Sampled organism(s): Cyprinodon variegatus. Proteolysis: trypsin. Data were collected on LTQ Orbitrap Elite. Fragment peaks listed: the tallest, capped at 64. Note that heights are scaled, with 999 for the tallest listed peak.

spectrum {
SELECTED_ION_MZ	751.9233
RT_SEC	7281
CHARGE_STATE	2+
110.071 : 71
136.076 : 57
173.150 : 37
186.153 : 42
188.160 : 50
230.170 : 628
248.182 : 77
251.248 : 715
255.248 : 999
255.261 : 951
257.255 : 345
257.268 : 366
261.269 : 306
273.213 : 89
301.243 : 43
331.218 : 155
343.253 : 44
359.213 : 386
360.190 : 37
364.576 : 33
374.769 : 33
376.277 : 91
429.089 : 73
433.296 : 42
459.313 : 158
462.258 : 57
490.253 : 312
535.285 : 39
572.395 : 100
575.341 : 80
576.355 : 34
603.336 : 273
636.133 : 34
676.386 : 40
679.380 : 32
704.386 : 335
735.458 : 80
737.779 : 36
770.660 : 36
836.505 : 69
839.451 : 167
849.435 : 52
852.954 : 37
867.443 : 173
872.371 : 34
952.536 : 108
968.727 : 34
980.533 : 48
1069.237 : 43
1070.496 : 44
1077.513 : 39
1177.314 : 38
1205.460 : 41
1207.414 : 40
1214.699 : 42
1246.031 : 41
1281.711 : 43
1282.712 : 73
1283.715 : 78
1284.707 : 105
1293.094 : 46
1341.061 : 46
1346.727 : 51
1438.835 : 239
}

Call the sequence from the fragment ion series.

Since the precursor at m/z 751.9233 has charge 2+, its neutral mass is 1501.832 Da.

In the b series, reading runs from the N-terminus and begins at a proton (1.007):
b1 359.213: +358.206 = E with the terminal +229.16
b2 490.253: +131.040 = M
b3 603.336: +113.083 = L/I
b4 704.386: +101.050 = T
b5 867.443: +163.057 = Y
b6 980.533: +113.090 = L/I
End of the b ladder to MH+ - H2O: 504.30 = a gap that could be K(+229.16) + M(+15.99)

Sequence with mass gaps: [+229.1629]-EMLTYL[504.30 Da]. L is written for L/I.

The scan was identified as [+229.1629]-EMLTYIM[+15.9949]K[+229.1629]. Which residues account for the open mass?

Gap 504.30 -> M[+15.9949]K[+229.1629] (504.293)
Total: 1501.829 Da calculated, 1501.832 Da from the precursor.

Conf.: confident
Peak identities: {"230.170": "tag ion", "359.213": "b1", "704.386": "b4", "490.253": "b2", "603.336": "b3", "867.443": "b5", "839.451": "a5", "459.313": "y2-CH4SO", "331.218": "a1", "952.536": "a6", "572.395": "y3-CH4SO", "376.277": "y1", "575.341": "a3", "735.458": "y4-CH4SO", "836.505": "y5-CH4SO", "462.258": "a2", "136.076": "imm. Y", "849.435": "b5-H2O", "980.533": "b6", "676.386": "a4"}